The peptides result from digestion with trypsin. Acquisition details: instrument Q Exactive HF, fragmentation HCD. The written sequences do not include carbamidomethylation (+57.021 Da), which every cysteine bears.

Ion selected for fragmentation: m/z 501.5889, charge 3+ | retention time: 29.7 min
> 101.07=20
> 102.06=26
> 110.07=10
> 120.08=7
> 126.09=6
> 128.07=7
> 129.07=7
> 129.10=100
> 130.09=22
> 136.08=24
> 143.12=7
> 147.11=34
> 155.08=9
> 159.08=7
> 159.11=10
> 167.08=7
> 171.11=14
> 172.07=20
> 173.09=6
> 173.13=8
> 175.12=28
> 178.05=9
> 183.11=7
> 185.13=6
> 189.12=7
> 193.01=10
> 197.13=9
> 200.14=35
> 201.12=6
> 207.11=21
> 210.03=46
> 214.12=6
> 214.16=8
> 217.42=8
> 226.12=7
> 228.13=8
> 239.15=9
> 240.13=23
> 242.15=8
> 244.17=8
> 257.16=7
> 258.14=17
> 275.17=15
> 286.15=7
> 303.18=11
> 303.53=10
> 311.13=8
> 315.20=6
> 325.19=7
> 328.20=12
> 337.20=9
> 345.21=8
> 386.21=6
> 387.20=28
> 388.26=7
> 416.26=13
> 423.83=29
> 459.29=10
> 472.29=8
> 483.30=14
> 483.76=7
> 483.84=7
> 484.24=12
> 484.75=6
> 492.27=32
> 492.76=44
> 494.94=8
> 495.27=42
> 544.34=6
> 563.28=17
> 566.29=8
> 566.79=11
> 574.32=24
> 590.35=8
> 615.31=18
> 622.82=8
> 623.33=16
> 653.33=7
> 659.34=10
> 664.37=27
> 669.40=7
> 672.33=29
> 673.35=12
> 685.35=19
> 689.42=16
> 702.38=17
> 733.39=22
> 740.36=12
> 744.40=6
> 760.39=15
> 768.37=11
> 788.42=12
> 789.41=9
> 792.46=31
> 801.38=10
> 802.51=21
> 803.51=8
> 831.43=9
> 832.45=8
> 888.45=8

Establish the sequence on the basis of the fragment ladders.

Precursor neutral mass is 1501.745 Da (m/z 501.5889, charge state 3+).

y ions read from the C-terminal end; the starting point is water plus a proton (19.018):
y1 147.11: +128.09 = K
y2 275.17: +128.06 = Q
y3 388.26: +113.09 = L/I
y4 459.29: +71.03 = A
y5 574.32: +115.03 = D
y6 702.38: +128.06 = Q
y7 831.43: +129.05 = E
y8 888.45: +57.02 = G
Subtract the last y ion from the whole peptide (MH+): 614.30 = residues not identified by this step

Stepping through the b ions from the N-terminus, beginning from a proton (1.007):
b2 286.15: +285.14 = maybe E + R, or V + W; order not shown
b3 387.20: +101.05 = T
b5 615.31: +228.11 = maybe D + L/I, or E + V, or M + P; order not shown
b6 672.33: +57.02 = G
b7 801.38: +129.05 = E

Sequence with mass gaps: <285.14>T<228.11>GEQDALQK. L stands for leucine or isoleucine, which have the same mass.

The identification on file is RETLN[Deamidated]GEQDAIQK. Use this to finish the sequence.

- RE: calculated 285.144, observed 285.14
- LN[Deamidated]: calculated 228.111, observed 228.11
Whole peptide: calculated 1501.737 Da, measured 1501.745.

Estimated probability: 98%
Peak identities: 129.10 (y1-H2O), 147.11 (y1), 672.33 (b6), 387.20 (b3), 102.06 (imm E), 574.32 (y5), 130.09 (y1-NH3), 101.07 (imm Q), 685.35 (y6-NH3), 615.31 (b5), 258.14 (y2-NH3), 702.38 (y6), 275.17 (y2), 459.29 (y4), 801.38 (b7), 831.43 (y7), 888.45 (y8), 286.15 (b2), 257.16 (y2-H2O), 388.26 (y3)